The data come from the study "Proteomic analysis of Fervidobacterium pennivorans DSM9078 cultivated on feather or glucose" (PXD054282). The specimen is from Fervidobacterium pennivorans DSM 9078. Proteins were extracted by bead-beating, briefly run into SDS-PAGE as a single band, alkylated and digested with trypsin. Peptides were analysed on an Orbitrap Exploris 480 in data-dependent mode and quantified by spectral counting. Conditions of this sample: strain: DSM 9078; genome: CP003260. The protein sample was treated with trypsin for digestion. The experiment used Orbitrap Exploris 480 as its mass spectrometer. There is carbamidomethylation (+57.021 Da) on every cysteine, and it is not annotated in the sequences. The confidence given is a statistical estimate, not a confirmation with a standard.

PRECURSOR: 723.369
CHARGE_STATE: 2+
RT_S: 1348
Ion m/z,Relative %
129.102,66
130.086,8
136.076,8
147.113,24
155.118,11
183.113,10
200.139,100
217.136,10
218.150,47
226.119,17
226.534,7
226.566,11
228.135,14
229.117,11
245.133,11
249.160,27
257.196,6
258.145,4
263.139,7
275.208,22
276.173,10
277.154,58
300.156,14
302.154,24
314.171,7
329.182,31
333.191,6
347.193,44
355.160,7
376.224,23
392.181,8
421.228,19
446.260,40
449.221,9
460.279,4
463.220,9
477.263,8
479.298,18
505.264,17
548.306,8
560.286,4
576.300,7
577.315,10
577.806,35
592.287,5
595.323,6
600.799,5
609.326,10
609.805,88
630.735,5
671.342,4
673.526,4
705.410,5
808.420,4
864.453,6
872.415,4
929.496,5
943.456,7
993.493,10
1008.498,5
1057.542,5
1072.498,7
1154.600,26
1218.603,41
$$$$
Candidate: NIPQEM[Oxidation]KELAEK
Probability correct: 0.98
Other candidates: nothing close
Formula: C61H104N16O22S
Calculated monoisotopic mass: 1444.7232 Da
Cleavages seen: 6 of 11
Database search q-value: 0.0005
Protein: Uncharacterized protein (Ferpe_0829, H9UBQ2)
Position in protein: 58-69
Precursor neutral mass: 1444.723 Da
Order not fixed by the main ion series: N1-I2, P3-Q4, M6-E8, A10-E11
Assigned peaks: 147.11 is y(1) | 347.19 is y(3) | 460.28 is y(4) | 864.45 is y(7) | 993.49 is y(8) | 1218.60 is y(10) | 609.81 is y(10)²⁺ | 228.14 is b(2) | 129.10 is y(1)-H2O | 130.09 is y(1)-NH3 | 258.15 is y(2)-H2O | 329.18 is y(3)-H2O | 929.50 is y(8)-CH4SO | 1154.60 is y(10)-CH4SO | 577.81 is y(10)-CH4SO²⁺ | 600.80 is y(10)-H2O²⁺ | 200.14 is a(2) | 314.17 is internal-ELA | 355.16 is internal-PQE